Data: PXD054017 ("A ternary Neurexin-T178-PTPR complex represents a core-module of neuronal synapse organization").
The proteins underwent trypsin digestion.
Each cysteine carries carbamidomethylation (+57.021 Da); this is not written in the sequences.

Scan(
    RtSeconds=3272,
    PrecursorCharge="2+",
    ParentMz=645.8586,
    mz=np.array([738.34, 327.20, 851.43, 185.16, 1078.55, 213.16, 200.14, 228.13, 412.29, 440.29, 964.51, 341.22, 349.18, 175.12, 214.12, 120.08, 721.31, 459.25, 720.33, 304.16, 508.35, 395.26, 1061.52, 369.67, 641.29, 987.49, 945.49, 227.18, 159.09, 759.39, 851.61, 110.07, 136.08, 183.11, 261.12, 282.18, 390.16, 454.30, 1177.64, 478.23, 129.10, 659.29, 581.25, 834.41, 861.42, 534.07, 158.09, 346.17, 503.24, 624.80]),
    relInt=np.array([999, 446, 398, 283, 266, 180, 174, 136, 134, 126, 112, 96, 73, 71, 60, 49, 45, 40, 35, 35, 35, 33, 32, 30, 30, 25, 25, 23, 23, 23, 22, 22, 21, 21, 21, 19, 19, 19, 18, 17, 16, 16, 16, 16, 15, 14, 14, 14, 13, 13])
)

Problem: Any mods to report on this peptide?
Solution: Modifications to report: none.

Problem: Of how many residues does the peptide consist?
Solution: 11 residues long.

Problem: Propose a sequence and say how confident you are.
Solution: LVNILPYESSR
Match confidence: firm, 99%

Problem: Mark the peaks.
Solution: {"y6": 738.34, "b3": 327.20, "y7": 851.43, "a2": 185.16, "y9": 1078.55, "b2": 213.16, "int NI-CO": 200.14, "int NI": 228.13, "a4": 412.29, "b4": 440.29, "y8": 964.51, "int NIL": 341.22, "y3": 349.18, "y1": 175.12, "int VN": 214.12, "y6-NH3": 721.31, "y6-H2O": 720.33, "y9-NH3": 1061.52, "y6++": 369.67, "y5": 641.29, "int IL": 227.18, "imm. Y": 136.08, "int PY": 261.12, "int PYE": 390.16, "y4": 478.23, "y1-NH3": 158.09}

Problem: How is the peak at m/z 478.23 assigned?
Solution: The ion y4 accounts for m/z 478.23: the last 4 residues (ESSR), charge 1+.